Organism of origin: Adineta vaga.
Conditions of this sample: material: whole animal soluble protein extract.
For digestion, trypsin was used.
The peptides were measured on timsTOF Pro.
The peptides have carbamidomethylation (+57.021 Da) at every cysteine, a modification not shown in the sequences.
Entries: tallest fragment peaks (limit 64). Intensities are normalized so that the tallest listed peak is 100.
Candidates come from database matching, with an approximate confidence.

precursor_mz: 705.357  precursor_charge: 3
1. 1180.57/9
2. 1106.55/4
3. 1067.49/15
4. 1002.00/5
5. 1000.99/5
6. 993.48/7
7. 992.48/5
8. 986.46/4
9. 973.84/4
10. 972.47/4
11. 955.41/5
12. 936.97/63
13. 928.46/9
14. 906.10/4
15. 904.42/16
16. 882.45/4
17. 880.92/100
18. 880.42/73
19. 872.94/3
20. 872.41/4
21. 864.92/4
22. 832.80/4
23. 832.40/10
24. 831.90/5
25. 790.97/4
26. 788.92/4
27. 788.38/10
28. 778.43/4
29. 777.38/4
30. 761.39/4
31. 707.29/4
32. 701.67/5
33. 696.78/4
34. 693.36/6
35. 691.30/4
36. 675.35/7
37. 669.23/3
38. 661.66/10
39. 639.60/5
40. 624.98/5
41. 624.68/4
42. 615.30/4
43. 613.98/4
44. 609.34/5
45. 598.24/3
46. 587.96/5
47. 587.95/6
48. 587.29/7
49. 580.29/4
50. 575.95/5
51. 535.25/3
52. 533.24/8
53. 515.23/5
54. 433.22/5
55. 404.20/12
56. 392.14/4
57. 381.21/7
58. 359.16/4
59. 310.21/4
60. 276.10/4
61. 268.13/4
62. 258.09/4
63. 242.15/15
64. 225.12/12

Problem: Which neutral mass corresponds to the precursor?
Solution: 2113.049 Da, which is the difference m/z − 1.00728 multiplied by 3.

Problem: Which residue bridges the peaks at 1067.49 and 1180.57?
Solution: Subtraction gives 113.08, which matches the residue mass of leucine or isoleucine (L/I) (113.08).

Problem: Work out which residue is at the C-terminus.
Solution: K, that is, lysine.

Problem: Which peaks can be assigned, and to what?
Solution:
y3: 404.20
y4: 533.24
y7: 904.42
y8: 1067.49
y9: 1180.57
y12 2+: 788.38
y13 2+: 831.90
y14 2+: 880.42
y14 3+: 587.29
y15 2+: 936.97
y15 3+: 624.98
y16 2+: 1000.99
b2: 242.15
y4-H2O: 515.23
y16-NH3 2+: 992.48
b2-NH3: 225.12
PSTFFL internal: 693.36
y13 2+ isotope: 832.40
y14 2+ isotope: 880.92

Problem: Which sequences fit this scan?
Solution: LQLPSTFFLYENKEPCK
Reliability: 99%